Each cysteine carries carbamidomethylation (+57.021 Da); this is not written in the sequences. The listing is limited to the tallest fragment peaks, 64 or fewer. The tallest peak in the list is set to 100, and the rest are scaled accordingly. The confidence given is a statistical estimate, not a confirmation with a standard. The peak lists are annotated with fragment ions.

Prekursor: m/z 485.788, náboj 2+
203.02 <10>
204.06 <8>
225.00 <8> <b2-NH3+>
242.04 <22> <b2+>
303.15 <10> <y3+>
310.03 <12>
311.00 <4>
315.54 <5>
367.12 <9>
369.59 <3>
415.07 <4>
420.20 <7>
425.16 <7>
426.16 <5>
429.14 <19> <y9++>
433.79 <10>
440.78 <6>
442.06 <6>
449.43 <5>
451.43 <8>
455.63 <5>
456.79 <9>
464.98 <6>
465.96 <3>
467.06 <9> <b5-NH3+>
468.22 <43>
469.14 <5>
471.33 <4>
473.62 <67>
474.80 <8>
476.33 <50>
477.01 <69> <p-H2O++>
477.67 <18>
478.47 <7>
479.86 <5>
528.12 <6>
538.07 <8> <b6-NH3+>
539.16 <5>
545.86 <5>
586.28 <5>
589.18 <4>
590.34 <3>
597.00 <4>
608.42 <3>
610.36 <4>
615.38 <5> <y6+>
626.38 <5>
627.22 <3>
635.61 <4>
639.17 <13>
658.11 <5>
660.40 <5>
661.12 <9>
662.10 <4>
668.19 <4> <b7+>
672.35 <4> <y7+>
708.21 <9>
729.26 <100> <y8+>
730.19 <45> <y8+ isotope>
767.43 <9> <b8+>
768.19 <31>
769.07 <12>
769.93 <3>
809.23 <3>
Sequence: LQGGQAIVGK - high
Modified residues: none; Chemical formula: C42H75N13O13; Calculated monoisotopic mass: 969.5607 Da; Matched intensity: 39%; Bond coverage: 6 of 9; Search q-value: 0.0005; Protein: NTF2 domain-containing protein (KP509_33G066000, A0A8T2QRP6); Position in protein: 42-51; Species: Ceratopteris richardii

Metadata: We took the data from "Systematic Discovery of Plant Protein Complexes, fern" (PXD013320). Source species: Ceratopteris richardii. Experimental condition: run type: fraction series; material: frond extract; extract: native extract, size exclusion chromatography. The proteins were cleaved with trypsin. Instrument: Orbitrap Fusion. The fragment scans are low resolution (about ±0.5 m/z).